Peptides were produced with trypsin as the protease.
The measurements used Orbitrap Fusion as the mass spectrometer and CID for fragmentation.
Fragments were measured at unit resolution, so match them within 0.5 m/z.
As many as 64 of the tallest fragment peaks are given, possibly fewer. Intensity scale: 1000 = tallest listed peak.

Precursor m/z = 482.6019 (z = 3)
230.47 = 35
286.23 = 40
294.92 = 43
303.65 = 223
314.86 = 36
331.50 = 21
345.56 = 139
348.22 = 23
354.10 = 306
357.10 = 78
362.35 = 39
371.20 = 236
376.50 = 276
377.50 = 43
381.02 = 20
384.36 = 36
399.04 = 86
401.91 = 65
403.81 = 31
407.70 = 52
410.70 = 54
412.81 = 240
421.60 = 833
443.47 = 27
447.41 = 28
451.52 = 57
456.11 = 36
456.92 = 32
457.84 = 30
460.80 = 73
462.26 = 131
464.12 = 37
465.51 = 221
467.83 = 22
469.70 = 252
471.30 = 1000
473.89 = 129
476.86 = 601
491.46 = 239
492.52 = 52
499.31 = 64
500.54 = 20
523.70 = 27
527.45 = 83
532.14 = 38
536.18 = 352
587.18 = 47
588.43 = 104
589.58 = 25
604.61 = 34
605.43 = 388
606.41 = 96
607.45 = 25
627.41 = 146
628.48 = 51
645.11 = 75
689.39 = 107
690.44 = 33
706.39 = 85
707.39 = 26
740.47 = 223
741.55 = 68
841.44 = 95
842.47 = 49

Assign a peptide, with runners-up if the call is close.
RQVDQLTNDK[+229.1629], probability 99%

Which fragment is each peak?
y4^2 at 354.10, b6^2 at 371.20, y1 at 376.50, y1 13C at 377.50, b3 at 384.36, b7^2 at 421.60, y6-18^2 at 465.51, a4 at 471.30, precursor-18^3 at 476.86, y2 at 491.46, y2 13C at 492.52, b4 at 499.31, b9^2 at 536.18, y3-17 at 588.43, y3-17 13C at 589.58, y3 at 605.43, y3 13C at 606.41, b5 at 627.41, b5 13C at 628.48, y4-17 at 689.39, y4-17 13C at 690.44, y4 at 706.39, y4 13C at 707.39, b6 at 740.47, b6 13C at 741.55, b7 at 841.44, b7 13C at 842.47

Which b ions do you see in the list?
b3, b4, b5, b6, b7 and b9.

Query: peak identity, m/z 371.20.
Ion: b6^2. m/z: 371.20. Corresponds to the first 6 residues (RQVDQL), charge 2+.